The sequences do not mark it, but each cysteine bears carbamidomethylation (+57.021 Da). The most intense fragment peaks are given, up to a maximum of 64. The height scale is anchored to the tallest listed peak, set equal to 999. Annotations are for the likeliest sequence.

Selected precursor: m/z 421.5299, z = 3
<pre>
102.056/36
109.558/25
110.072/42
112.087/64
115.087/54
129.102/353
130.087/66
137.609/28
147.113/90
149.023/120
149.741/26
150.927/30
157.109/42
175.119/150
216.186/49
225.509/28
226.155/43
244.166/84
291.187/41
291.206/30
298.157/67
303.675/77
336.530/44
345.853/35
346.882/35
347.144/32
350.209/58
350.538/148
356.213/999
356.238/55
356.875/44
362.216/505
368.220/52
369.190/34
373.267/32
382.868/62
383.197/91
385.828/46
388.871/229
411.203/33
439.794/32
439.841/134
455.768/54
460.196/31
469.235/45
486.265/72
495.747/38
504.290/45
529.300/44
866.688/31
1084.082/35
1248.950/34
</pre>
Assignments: none made
Best candidate: no confident match
Observed mass: 1261.568 Da

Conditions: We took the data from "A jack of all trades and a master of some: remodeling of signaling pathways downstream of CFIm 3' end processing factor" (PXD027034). The sample is from Homo sapiens. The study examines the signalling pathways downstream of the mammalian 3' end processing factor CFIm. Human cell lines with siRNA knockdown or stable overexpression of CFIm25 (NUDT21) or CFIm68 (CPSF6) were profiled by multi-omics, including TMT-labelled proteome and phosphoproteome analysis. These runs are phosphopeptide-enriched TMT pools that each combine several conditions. Spectra from Q Exactive HF.